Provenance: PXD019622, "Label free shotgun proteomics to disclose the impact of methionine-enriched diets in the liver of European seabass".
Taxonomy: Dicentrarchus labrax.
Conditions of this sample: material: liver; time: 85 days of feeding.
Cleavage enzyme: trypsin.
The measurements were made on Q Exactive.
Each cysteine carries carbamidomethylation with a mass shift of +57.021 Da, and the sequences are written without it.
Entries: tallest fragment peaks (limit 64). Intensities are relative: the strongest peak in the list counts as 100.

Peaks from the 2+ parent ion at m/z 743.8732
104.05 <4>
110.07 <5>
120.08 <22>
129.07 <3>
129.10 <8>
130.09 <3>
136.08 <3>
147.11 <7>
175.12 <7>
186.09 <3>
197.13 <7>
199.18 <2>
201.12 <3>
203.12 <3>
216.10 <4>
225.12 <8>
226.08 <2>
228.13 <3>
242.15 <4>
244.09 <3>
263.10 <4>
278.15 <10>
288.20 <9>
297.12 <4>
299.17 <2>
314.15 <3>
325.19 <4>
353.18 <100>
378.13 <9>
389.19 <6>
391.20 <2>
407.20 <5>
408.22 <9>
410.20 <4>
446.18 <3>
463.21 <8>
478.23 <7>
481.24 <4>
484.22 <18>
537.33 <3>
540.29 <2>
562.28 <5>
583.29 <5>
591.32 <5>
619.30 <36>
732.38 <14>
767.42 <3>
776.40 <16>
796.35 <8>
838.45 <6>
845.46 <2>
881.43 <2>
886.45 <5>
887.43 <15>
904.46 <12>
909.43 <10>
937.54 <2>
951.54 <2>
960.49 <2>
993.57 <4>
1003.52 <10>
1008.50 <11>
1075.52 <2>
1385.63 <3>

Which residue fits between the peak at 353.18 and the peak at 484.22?
Taking the difference yields 131.04, in agreement with methionine (M), residue mass 131.04.

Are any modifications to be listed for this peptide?
The answer is yes: cyclisation to pyroglutamate on the N-terminus.

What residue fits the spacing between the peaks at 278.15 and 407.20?
With a residue mass of 129.04, glutamate (E) matches the gap of 129.05.

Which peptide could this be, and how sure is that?
(pyro)-QLQMVQGQLAEMK
ID confidence: 99%

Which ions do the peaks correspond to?
- immonium M, 104.05
- y1-H2O+, 129.10
- y1-NH3+, 130.09
- y1+, 147.11
- internal-QG, 186.09
- a2+, 197.13
- b2+, 225.12
- internal-VQ, 228.13
- internal-LQ, 242.15
- y2+, 278.15
- internal-GQL, 299.17
- internal-QGQ, 314.15
- a3+, 325.19
- b3+, 353.18
- y3-H2O+, 389.19
- y3+, 407.20
- y4+, 478.23
- b4+, 484.22
- b5+, 583.29
- y5+, 591.32
- y7+, 776.40
- y8-H2O+, 886.45
- y8-NH3+, 887.43
- y8+, 904.46
- y9+, 1003.52
Looks chimeric with: NEPVDRLPMLLIANLHDIR (3+, m/z 743.74): y1+ 175.12, b2+ 244.09, y2+ 288.20, y4+ 540.29, y6+ 767.42, y7+ 838.45, y8+ 951.54